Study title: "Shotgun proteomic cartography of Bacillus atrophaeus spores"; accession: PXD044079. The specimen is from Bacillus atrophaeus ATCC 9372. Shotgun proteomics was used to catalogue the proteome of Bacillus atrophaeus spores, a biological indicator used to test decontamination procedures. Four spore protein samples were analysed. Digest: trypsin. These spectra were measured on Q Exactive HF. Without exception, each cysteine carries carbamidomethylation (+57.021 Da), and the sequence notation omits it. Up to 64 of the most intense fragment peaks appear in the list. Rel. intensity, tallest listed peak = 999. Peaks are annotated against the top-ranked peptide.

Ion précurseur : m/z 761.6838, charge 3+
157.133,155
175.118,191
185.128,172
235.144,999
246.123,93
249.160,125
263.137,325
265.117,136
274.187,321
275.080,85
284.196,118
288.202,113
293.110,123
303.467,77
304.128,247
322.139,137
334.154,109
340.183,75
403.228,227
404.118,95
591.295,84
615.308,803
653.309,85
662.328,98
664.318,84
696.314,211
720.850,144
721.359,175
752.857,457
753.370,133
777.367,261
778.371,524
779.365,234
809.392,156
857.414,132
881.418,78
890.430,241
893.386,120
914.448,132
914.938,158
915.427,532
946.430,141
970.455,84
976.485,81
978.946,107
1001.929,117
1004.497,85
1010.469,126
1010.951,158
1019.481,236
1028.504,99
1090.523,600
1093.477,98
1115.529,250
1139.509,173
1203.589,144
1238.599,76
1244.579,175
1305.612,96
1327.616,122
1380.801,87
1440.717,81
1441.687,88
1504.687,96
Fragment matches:
y1 175.118
y2 274.187
y3 403.228
y5 615.308
y6 778.371
y7 915.427
y8 1028.504
y9 1115.529
y10 1244.579
y11^2 696.314
y12 1504.687
y12^2 752.857
y13^2 809.392
y15^2 946.430
y16^2 1010.951
b2 263.137
y11-CH4SO 1327.616
y11-CH4SO^2 664.318
y12-CH4SO^2 720.850
y16-H2O^2 1001.929
a2 235.144
internal YE-CO 265.117
internal NC 275.080
internal YE 293.110
internal ENC 404.118
Putative peptide: VYENCILM(+15.99)ESIHYPDEVR [high, 99%]
Mods: oxidation on M8
Chemical formula: C99H151N25O33S2
Matched intensity: 54%
Protein match: Non-homologous end joining protein Ku (ku, A0ABN3Z7J4)
Location: 154-171
Stretches of unproven order: V1-Y2, N4-C5, P14-D15